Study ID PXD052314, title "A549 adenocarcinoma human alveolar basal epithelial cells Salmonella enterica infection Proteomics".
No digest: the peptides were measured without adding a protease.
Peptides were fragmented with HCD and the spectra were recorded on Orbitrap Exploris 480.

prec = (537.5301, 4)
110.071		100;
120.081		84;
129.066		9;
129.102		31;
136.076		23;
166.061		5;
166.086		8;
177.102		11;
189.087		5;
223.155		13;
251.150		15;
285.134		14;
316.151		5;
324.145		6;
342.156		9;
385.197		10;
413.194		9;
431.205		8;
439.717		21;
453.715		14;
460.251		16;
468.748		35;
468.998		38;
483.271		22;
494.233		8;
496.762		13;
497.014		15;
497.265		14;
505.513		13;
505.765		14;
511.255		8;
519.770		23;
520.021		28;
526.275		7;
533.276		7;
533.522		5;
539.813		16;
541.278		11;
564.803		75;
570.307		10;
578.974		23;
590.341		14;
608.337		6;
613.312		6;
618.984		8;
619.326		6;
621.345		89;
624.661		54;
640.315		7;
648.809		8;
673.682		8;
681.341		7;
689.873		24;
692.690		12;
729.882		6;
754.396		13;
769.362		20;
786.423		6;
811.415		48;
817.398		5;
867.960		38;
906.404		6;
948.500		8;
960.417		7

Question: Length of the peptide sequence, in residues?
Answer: The peptide is 17 residues long.

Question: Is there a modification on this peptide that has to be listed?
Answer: The answer is no.

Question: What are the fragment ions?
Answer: 483.271 is y7^2+; 564.803 is y8^2+; 621.345 is y9^2+; 689.873 is y10^2+; 460.251 is y10^3+; 754.396 is y11^2+; 811.415 is y12^2+; 541.278 is y12^3+; 867.960 is y13^2+; 578.974 is y13^3+; 624.661 is y14^3+; 468.748 is y14^4+; 673.682 is y15^3+; 505.513 is y15^4+; 692.690 is y16^3+; 519.770 is y16^4+; 129.066 is b2; 413.194 is b4; 526.275 is b5; 640.315 is b6; 769.362 is b7; 453.715 is b8^2+; 648.809 is b11^2+; 590.341 is y4-17; 948.500 is y7-17; 385.197 is a4; 533.276 is parent-17^4+; 223.155 is int HL-28; 251.150 is int HL; 285.134 is int FH; 342.156 is int GFH; 494.233 is int HLNE; 110.071 is H immonium; 120.081 is F immonium; 136.076 is Y immonium; 468.998 is y14^4+ 13C; 505.765 is y15^4+ 13C; 520.021 is y16^4+ 13C; 533.522 is parent-17^4+ 13C

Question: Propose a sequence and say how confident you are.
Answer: AGFHLNEHLYNMIIRRY - 99%